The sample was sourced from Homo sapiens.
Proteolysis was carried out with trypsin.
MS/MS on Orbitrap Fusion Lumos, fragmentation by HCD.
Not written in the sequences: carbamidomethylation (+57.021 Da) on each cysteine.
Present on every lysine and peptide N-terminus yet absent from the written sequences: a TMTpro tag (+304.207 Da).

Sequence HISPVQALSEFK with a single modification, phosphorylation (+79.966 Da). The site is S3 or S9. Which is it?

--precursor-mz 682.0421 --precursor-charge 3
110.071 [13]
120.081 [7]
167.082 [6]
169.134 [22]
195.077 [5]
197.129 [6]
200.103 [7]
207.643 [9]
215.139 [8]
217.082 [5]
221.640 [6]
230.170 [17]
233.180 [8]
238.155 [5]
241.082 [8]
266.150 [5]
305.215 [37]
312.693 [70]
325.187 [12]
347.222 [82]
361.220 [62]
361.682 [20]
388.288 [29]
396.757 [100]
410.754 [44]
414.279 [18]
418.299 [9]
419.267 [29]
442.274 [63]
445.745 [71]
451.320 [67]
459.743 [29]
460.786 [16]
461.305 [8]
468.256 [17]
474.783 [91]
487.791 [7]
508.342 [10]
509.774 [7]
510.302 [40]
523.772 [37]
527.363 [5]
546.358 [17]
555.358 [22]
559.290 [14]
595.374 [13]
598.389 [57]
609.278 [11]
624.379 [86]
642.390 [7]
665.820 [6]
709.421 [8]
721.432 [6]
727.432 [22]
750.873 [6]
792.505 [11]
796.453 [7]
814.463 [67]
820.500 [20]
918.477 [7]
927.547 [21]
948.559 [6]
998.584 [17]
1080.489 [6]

Site: S3. Peptide: HIS(ph)PVQALSEFK. ion(s): b5^2 at 459.743, b6^2 at 523.772 and y4 at 814.463 | fits: S3 | does not fit: S9.

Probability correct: 0.99
Interpreted peaks: 451.320: y1; 598.389: y2; 727.432: y3; 814.463: y4; 927.547: y5; 998.584: y6; 442.274: b1; 221.640: b1^2; 555.358: b2; 361.682: b3^2; 918.477: b5; 459.743: b5^2; 523.772: b6^2; 559.290: b7^2; 709.421: y3-18; 796.453: y4-18; 624.379: b3-98; 312.693: b3-98^2; 721.432: b4-98; 361.220: b4-98^2; 820.500: b5-98; 410.754: b5-98^2; 948.559: b6-98; 474.783: b6-98^2; 510.302: b7-98^2; 414.279: a1; 527.363: a2; 169.134: PV-28 internal; 197.129: PV internal; 200.103: QA internal; 217.082: SE internal; 325.187: PVQ internal; 110.071: immonium H; 120.081: immonium F; 305.215: tag ion